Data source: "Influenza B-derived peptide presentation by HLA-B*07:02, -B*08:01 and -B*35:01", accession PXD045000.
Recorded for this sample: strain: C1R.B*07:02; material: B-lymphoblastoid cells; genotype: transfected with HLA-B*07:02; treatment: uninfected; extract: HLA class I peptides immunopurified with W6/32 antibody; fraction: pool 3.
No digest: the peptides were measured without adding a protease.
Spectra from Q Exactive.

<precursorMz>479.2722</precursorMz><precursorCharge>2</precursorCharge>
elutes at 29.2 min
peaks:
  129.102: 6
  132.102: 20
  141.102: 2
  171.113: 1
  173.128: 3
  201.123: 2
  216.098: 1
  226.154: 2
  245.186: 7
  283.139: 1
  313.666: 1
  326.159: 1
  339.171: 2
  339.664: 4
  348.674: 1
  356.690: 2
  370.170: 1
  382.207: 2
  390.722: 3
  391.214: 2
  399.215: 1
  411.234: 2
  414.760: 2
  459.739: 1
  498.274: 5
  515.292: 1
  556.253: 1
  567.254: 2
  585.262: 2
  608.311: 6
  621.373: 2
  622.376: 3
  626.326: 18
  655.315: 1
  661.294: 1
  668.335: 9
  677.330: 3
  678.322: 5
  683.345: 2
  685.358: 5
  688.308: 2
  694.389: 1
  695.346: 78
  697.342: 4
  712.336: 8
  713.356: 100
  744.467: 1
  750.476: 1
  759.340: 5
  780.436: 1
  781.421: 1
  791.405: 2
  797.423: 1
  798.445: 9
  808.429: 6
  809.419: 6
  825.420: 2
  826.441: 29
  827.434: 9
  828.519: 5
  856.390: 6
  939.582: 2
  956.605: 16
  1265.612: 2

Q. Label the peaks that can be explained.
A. y1 at 132.102, int(SL-CO) at 173.128, int(SL) at 201.123, int(SQ) at 216.098, b2 at 226.154, y2 at 245.186, int(PNA) at 283.139, b6++ at 313.666, int(PNAS) at 370.170, b4 at 411.234, int(PNASQS) at 585.262, b6-H2O at 608.311, b6 at 626.326, a7 at 685.358, b7-H2O at 695.346, b7 at 713.356, a8 at 798.445, b8-H2O at 808.429, b8-NH3 at 809.419, b8 at 826.441

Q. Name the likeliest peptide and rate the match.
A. KPNASQSLL, 0.99